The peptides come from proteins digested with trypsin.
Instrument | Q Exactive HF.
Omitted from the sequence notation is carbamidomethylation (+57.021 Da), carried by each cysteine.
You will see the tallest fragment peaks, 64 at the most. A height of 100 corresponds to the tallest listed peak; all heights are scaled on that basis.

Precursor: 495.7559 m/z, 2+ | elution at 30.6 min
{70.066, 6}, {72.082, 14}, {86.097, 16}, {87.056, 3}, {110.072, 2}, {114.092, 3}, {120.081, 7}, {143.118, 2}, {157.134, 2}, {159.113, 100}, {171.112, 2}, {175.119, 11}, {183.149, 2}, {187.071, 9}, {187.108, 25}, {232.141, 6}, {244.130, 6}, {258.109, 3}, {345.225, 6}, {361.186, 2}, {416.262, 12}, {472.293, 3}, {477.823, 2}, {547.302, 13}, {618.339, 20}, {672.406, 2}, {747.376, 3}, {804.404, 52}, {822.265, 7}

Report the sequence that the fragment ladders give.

The precursor m/z of 495.7559 at charge 2+ translates to a neutral mass of 989.497 Da.

y series, C-terminal end first, starting from the mass of water plus a proton (19.018):
y1 175.119: +156.101 = R
y2 232.141: +57.022 = G
y3 345.225: +113.084 = L/I
y4 416.262: +71.037 = A
y5 547.302: +131.040 = M
y6 618.339: +71.037 = A
y7 747.376: +129.037 = E
y8 804.404: +57.028 = G
From the last y ion to the whole peptide (MH+): 186.10 = perhaps S + V (order unknown)

b series read N-terminus first; origin at a proton (1.007):
b2 187.108: +186.101 = perhaps S + V (order unknown)
b3 244.130: +57.022 = G

Putting the steps together: (186.101 Da)GEAMALGR. This is not a full sequence. Mass does not tell L from I, so L stands for either.

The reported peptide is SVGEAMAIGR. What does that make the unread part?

186.101: SV, 186.100 by calculation
Total: 989.496 Da calculated, 989.497 Da from the precursor.

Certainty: 99%
Peak labels: y1 175.119, y2 232.141, y3 345.225, y4 416.262, y5 547.302, y6 618.339, y7 747.376, y8 804.404, b2 187.108, b3 244.130, a2 159.113, IG-28 internal 143.118, IG internal 171.112, GE internal 187.071, GEA internal 258.109, Imm-V 72.082, Imm-L/I 86.097